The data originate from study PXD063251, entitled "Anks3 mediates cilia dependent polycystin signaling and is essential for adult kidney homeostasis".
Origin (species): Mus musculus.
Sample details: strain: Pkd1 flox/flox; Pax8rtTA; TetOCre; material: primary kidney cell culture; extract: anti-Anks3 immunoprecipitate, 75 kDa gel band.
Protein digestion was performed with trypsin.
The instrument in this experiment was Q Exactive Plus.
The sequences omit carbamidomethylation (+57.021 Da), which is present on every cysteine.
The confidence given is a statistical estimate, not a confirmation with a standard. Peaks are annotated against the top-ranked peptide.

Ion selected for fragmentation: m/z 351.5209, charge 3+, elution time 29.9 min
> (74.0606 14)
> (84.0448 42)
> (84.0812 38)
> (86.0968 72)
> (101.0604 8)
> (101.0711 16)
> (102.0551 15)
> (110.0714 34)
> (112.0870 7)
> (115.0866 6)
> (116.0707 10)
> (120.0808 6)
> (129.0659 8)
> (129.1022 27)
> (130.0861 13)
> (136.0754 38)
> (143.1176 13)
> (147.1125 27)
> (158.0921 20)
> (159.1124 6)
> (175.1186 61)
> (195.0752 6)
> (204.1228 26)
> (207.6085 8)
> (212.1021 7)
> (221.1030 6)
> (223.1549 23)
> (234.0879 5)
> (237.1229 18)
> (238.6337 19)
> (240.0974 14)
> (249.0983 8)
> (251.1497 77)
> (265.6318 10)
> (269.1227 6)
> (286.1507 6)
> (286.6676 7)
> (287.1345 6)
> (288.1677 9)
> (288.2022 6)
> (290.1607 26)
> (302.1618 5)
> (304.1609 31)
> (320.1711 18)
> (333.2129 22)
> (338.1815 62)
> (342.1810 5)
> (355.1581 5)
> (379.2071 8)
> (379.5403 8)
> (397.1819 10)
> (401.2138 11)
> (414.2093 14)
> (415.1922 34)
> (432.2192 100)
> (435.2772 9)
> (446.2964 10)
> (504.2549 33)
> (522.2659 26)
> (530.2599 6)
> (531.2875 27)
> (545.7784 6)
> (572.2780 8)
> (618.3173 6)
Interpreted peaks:
  175.1186 y1+ +R
  304.1609 y2+ +E
  432.2192 y3+ +Q
  531.2875 y4+ +V
  618.3173 y5+ +S
  251.1497 b2+ +HL
  338.1815 b3+ +S
  522.2659 b5+ +PS
  158.0921 y1-NH3+
  286.1507 y2-H2O+
  287.1345 y2-NH3+
  414.2093 y3-H2O+
  415.1922 y3-NH3+
  207.6085 y3-H2O++
  320.1711 b3-H2O+
  504.2549 b5-H2O+
  302.1618 b6-H2O++
  223.1549 a2+
  84.0448 E-H2O immonium
  86.0968 L/I immonium
  101.0711 Q immonium
  102.0551 E immonium
  110.0714 H immonium
  112.0870 R-NH3 immonium
Top hit: HLSPSVQER - almost certain
Modified residues: none | Error: -0.2 ppm | Matched intensity: 60% | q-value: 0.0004 | From protein: Mitochondrial inner membrane m-AAA protease component AFG3L1 (Afg3l1, Q920A7) | Organism: Mus musculus | Precursor neutral mass: 1051.541 Da